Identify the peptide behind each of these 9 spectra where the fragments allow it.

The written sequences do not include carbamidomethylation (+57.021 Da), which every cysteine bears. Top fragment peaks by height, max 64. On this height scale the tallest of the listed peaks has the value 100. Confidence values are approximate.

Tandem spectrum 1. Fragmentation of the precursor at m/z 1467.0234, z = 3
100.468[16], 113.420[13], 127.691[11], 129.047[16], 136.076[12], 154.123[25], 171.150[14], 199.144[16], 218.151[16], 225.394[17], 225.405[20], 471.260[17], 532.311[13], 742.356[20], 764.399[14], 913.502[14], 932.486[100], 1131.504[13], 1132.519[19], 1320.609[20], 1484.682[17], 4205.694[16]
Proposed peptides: unassigned

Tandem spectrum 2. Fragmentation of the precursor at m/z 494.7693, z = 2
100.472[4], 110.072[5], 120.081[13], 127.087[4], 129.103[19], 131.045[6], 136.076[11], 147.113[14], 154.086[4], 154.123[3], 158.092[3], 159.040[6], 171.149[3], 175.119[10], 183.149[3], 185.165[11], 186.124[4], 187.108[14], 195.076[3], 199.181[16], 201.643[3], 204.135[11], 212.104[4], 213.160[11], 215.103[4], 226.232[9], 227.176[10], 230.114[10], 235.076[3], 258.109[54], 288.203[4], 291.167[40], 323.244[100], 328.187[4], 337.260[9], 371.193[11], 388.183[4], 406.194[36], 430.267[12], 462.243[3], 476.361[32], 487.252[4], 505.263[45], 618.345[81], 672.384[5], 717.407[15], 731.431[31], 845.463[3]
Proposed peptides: no confident match

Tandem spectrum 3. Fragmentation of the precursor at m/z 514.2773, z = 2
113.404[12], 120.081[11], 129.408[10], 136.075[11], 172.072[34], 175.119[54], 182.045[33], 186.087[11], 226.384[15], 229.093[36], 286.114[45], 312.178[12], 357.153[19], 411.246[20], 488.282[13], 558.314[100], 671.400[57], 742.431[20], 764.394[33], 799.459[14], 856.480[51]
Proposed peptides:
  NNQVLHFR (prob. 0.50)
Labelled peaks: y1 +R 175.119; y5 671.400; y6 +Q 799.459; b2 +NN 229.093; b3 +Q 357.153; F immonium 120.081

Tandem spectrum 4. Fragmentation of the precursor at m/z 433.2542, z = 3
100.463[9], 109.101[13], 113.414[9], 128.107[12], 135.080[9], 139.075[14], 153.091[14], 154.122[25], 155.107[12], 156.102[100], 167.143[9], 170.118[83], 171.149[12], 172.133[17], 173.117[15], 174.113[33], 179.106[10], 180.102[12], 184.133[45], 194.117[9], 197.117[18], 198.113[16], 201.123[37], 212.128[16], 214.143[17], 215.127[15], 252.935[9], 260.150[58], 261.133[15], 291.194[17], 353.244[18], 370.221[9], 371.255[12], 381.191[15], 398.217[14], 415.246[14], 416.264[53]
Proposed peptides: none found

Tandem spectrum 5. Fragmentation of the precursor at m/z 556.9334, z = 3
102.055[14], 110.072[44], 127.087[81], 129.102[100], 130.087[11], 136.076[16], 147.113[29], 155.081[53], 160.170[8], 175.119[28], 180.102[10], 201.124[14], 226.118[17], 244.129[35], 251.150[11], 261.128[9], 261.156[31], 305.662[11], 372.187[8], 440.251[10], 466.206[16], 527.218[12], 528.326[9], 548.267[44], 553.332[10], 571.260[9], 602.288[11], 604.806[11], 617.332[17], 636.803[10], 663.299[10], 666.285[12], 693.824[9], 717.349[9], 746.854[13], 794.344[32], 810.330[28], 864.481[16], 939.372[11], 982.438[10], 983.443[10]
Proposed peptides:
  IDKLM(ox)IEM(ox)DGTENK (prob. 0.98)
Chemical formula: C68H117N17O27S2; Error: +2.2 ppm; Bonds covered: 7 of 13
Labelled peaks: y1 +K 147.113; y2 +N 261.156; y5 +GTE 548.267; y6 +D 663.299; y7 +M(ox) 810.330; y8 +E 939.372; b5 617.332; y1-H2O 129.102; y1-NH3 130.087; y2-NH3 244.129; y3-H2O 372.187; b5-CH4SO 553.332; a2 201.124; E immonium 102.055

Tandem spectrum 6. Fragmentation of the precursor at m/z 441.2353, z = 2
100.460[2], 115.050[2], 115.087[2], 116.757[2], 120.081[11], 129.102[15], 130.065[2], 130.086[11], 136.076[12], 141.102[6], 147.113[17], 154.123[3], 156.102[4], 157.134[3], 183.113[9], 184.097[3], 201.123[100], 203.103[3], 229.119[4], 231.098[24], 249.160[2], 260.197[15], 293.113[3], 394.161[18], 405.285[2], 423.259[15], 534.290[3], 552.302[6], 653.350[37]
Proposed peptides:
  DLTEYLK (prob. 0.90)
Chemical formula: C40H64N8O14; Error: +2.1 ppm; Bonds covered: 5 of 6
Labelled peaks: y1 +K 147.113; y2 +L 260.197; y3 +Y 423.259; y4 +E 552.302; y5 +T 653.350; b2 +DL 229.119; y1-H2O 129.102; y1-NH3 130.086; y4-H2O 534.290; a2 201.123; int(TE-CO) 203.103; int(TE) 231.098; int(EY) 293.113; int(TEY) 394.161; Y immonium 136.076

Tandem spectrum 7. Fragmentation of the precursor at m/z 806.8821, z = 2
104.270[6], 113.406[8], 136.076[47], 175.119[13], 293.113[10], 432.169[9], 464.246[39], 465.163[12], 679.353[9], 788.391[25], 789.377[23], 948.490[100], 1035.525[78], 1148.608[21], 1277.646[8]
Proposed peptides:
  QFQSSSTLKM(ox)HM(ox)R (prob. 0.30)
Labelled peaks: y1 +R 175.119; y7 948.490; y8 +S 1035.525

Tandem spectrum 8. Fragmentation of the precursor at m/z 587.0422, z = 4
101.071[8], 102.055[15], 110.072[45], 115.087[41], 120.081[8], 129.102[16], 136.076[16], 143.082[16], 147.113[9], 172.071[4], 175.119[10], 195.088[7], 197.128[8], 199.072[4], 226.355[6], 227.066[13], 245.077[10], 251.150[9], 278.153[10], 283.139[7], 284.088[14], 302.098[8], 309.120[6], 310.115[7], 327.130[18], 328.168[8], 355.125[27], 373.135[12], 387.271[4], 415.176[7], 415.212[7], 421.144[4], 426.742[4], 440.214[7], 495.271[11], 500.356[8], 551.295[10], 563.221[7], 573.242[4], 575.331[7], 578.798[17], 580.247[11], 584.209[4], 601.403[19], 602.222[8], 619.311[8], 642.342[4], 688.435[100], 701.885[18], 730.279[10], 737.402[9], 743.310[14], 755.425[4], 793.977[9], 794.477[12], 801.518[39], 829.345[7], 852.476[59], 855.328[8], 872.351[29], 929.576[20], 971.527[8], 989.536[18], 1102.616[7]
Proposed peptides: unknown

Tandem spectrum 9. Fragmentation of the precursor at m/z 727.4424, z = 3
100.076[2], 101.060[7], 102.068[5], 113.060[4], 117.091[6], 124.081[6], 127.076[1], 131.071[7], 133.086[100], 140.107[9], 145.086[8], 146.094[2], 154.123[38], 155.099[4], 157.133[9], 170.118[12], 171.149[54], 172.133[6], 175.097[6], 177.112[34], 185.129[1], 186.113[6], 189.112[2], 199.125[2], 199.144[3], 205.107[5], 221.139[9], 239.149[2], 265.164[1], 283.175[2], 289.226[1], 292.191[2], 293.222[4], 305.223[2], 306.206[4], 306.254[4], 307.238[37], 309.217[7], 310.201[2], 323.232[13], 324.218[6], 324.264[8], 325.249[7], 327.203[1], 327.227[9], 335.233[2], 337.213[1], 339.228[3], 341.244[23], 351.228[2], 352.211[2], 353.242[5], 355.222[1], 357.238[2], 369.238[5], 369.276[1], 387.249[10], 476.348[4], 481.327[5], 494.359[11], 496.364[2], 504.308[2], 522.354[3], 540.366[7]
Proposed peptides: none found

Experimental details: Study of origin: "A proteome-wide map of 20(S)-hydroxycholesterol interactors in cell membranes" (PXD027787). Organism: Mus musculus. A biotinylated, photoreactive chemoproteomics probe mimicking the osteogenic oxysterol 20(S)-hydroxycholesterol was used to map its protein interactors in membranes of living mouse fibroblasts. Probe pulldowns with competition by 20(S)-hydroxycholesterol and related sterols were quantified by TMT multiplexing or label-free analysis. Experimental condition: strain: NIH3T3; material: cell lysate; extract: biotinylated 20(S)-hydroxycholesterol probe pulldown. For digestion, trypsin was used. The method of fragmentation was HCD.